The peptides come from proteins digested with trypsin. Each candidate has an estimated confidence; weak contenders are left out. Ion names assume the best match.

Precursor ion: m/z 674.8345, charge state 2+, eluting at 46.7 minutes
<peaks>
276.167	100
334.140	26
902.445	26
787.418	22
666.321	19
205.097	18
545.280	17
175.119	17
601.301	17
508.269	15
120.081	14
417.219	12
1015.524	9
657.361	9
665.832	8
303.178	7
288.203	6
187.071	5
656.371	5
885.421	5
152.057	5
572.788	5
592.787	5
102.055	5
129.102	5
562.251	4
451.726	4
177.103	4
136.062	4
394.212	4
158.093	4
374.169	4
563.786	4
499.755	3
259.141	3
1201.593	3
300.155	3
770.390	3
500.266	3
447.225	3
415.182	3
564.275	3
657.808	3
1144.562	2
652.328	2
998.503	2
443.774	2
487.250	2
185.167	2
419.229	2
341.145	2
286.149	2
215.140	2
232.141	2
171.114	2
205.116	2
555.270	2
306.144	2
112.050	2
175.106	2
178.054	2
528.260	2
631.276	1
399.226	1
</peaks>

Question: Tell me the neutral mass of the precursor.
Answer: Mass (neutral) 1347.654 Da, computed as (m/z − 1.00728) × 2.

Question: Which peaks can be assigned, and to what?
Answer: 175.119 y(1) +R, 303.178 y(2) +Q, 417.219 y(3) +N, 545.280 y(4) +Q, 787.418 y(6) +NK, 394.212 y(6)^2+, 902.445 y(7) +D, 451.726 y(7)^2+, 1015.524 y(8) +L, 508.269 y(8)^2+, 1144.562 y(9) +E, 572.788 y(9)^2+, 1201.593 y(10) +G, 601.301 y(10)^2+, 205.097 b(2) +FG, 334.140 b(3) +E, 447.225 b(4) +L, 562.251 b(5) +D, 158.093 y(1)-NH3, 286.149 y(2)-NH3, 770.390 y(6)-NH3, 885.421 y(7)-NH3, 998.503 y(8)-NH3, 499.755 y(8)-NH3^2+, 563.786 y(9)-H2O^2+, 564.275 y(9)-NH3^2+, 592.787 y(10)-NH3^2+, 177.103 a(2), 306.144 a(3), 419.229 a(4), 665.832 precursor-H2O^2+, 666.321 precursor-NH3^2+, 187.071 internal GE, 300.155 internal GEL, 415.182 internal GELD, 102.055 immonium E, 120.081 immonium F

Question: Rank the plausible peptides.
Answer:
1. FGELDNKQNQR - 99%

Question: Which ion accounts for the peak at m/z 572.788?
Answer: The identity of the m/z 572.788 peak is y(9)^2+: the last 9 residues (ELDNKQNQR), charge 2+.

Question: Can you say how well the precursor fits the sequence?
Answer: The calculated m/z comes out at 674.8338, for an error of +1.0 ppm.

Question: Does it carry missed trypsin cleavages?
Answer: 1 missed: after K7.

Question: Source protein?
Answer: Phosphoribosylformylglycinamidine synthase subunit PurL (purL, P65900), residues 139 to 149.